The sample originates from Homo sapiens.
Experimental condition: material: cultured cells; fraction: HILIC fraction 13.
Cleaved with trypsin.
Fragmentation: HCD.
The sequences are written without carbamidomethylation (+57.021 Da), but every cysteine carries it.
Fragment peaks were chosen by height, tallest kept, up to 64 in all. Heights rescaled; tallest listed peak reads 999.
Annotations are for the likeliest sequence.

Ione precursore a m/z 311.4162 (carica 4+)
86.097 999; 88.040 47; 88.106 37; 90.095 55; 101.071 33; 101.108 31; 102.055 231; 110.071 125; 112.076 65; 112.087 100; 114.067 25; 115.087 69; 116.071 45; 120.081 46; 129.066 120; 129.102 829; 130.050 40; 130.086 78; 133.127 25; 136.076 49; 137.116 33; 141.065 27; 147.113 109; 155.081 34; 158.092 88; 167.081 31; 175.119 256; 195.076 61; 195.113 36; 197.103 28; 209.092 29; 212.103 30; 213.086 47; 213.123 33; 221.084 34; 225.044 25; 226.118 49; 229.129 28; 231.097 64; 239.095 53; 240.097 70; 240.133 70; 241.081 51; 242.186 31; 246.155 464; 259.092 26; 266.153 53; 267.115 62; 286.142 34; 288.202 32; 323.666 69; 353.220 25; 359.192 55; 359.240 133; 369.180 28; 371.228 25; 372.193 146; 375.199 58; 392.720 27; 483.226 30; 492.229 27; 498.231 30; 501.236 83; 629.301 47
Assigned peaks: y1 +R = 175.119; y2 +A = 246.155; y3 +E = 375.199; y4 2+ +R = 266.153; y5 2+ +D = 323.666; y6 2+ +P = 372.193; y8 2+ +EE = 501.236; b2 +LK = 242.186; b3 +E = 371.228; y1-NH3 = 158.092; y2-NH3 = 229.129; y5-NH3 = 629.301; y8-H2O 2+ = 492.229; b3-H2O = 353.220; int. PD = 213.086; int. EE-CO = 231.097; int. EE-H2O = 241.081; int. EE = 259.092; int. EPDR = 498.231; L/I immonium = 86.097; D immonium = 88.040; K immonium = 101.108; E immonium = 102.055; R-NH3 immonium = 112.087
Call: LKEEPDREAR (confidence 99%)
Mods: none | Calculated mass: 1241.6364 Da | Mass error: -0.6 ppm | Intensity explained: 52% | Bond coverage: 8 of 9 | Precursor neutral mass: 1241.636 Da